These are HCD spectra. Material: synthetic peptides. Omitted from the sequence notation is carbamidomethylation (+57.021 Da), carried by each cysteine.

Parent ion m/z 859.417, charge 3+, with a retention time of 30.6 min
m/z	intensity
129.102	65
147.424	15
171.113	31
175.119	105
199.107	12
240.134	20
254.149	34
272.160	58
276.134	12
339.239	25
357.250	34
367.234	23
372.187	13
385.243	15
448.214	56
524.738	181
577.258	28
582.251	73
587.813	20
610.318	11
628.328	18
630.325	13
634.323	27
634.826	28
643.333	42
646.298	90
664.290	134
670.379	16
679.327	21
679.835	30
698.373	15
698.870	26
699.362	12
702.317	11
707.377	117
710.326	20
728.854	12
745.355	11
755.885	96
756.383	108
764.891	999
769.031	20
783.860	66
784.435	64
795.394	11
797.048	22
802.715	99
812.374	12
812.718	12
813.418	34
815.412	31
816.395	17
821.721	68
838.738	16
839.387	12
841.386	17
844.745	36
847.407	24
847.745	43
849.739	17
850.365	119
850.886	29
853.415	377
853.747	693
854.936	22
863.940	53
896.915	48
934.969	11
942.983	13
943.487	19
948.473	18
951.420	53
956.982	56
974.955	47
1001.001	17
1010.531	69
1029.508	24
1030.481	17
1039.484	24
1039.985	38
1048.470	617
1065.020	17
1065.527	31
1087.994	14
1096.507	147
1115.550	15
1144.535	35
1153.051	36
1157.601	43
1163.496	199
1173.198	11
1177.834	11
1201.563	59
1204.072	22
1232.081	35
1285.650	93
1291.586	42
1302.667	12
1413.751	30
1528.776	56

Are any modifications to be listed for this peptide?
No modifications to list.

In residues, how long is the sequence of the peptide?
The peptide has 22 residues.

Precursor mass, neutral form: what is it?
2575.229 Da, which is the difference m/z − 1.00728 multiplied by 3.

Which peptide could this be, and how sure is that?
LGTINERPEFQKDPTWSETGDR
Assignment confidence: very strong, 99%

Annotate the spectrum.
ion	m/z
b2	171.113
y1	175.119
int. PT	199.107
b3-H2O	254.149
b3	272.160
int. FQ	276.134
a4	357.250
b4-H2O	367.234
int. QKD	372.187
b4	385.243
y4	448.214
y9²⁺	524.738
y5	577.258
y10²⁺	582.251
b6-H2O	610.318
b6	628.328
int. PEFQK	630.325
b11-H2O²⁺	634.323
b11-NH3²⁺	634.826
b11²⁺	643.333
y11²⁺	646.298
y6	664.290
b12-H2O²⁺	698.373
b12-NH3²⁺	698.870
b12²⁺	707.377
y12²⁺	710.326
int. PEFQKD	745.355
b13-H2O²⁺	755.885
b13-NH3²⁺	756.383
b13²⁺	764.891
y19³⁺	769.031
y13²⁺	783.860
b7	784.435
y20³⁺	802.715
b14²⁺	813.418
y21³⁺	821.721
y14-H2O²⁺	839.387
y7	850.365
p-H2O³⁺	853.415
p-NH3³⁺	853.747
b15-H2O²⁺	854.936
b15²⁺	863.940
y15²⁺	896.915
b16-NH3²⁺	948.473
y8	951.420
b16²⁺	956.982
y16²⁺	974.955
b9	1010.531
y17-H2O²⁺	1030.481
y17²⁺	1039.484
y17²⁺ 13C	1039.985
y9	1048.470
b18²⁺	1065.020
b18²⁺ 13C	1065.527
y18-NH3²⁺	1087.994
y18²⁺	1096.507
b19²⁺	1115.550
y19-NH3²⁺	1144.535
y19²⁺	1153.051
b10	1157.601
y10	1163.496
b21²⁺	1201.563
y21²⁺	1232.081
b11	1285.650
y11	1291.586
b12	1413.751
b13	1528.776